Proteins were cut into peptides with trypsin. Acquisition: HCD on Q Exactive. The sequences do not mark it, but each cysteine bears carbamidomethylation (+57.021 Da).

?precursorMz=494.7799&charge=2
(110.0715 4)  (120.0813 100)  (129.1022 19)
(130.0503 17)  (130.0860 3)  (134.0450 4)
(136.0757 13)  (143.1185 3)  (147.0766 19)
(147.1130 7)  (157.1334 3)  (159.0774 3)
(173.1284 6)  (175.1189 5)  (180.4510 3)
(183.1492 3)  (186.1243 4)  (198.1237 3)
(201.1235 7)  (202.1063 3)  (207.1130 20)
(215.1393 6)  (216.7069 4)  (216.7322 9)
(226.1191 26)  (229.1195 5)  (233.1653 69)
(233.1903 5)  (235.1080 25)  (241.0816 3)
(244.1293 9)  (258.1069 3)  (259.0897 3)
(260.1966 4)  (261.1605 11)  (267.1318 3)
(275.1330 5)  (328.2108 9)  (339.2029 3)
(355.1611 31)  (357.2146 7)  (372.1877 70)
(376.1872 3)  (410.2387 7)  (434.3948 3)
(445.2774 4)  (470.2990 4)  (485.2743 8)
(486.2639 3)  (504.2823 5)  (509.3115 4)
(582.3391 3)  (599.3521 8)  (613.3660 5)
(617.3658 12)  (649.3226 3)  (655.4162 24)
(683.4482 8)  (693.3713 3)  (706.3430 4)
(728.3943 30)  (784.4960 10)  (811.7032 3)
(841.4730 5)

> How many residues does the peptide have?
8 residues.

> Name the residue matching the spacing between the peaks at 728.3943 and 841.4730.
The gap amounts to 113.0787; the matching residue is leucine or isoleucine (L/I) at residue mass 113.0841.

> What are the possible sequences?
FLDKLPQQ (very strong)

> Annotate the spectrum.
Imm-F (120.0813) | y1-NH3+ (130.0503) | y1+ (147.0766) | PQ-CO internal (198.1237) | LD-CO internal (201.1235) | PQ internal (226.1191) | LD internal (229.1195) | a2+ (233.1653) | b4-NH3++ (244.1293) | y2-NH3+ (258.1069) | b2+ (261.1605) | y2+ (275.1330) | LPQ internal (339.2029) | y3-NH3+ (355.1611) | LDK internal (357.2146) | y3+ (372.1877) | b3+ (376.1872) | LDKL internal (470.2990) | y4+ (485.2743) | precursor-NH3++ (486.2639) | b4+ (504.2823) | b5-H2O+ (599.3521) | y5+ (613.3660) | b5+ (617.3658) | y6+ (728.3943) | y7+ (841.4730)